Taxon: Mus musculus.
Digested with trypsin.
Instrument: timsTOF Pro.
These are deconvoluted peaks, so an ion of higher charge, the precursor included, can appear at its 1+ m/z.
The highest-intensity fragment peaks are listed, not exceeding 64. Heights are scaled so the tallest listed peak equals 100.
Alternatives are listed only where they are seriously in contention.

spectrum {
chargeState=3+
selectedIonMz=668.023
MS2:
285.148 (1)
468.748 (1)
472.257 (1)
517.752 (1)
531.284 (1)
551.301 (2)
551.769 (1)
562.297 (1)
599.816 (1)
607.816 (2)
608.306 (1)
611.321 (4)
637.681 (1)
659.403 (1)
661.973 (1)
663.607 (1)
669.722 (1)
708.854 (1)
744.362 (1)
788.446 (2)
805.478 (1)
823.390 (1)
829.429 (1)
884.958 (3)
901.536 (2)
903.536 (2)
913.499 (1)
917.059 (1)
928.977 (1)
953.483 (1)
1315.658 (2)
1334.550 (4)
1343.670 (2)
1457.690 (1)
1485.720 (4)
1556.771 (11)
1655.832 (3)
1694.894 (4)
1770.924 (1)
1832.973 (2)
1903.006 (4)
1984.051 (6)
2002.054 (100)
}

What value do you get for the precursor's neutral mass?
Multiplying (m/z − 1.00728) by 3 gives a neutral mass of 2001.047 Da.

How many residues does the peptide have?
It contains 19 residues.

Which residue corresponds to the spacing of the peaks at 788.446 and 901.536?
A residue mass of 113.084, that of leucine or isoleucine (L/I), matches the observed gap of 113.090.

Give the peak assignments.
y10++: 531.284
b5: 551.301
y11++: 599.816
b11++: 607.816
y17+++: 611.321
y7: 659.403
y8: 788.446
b17++: 884.958
y9: 901.536
a12: 1315.658
b12: 1343.670
b14: 1485.720
b15: 1556.771
b16: 1655.832
y16: 1694.894
y18: 1903.006
prec: 2002.054

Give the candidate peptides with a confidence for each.
VAHSRPVGHC(+57.02)LEAAAVLSK, 99%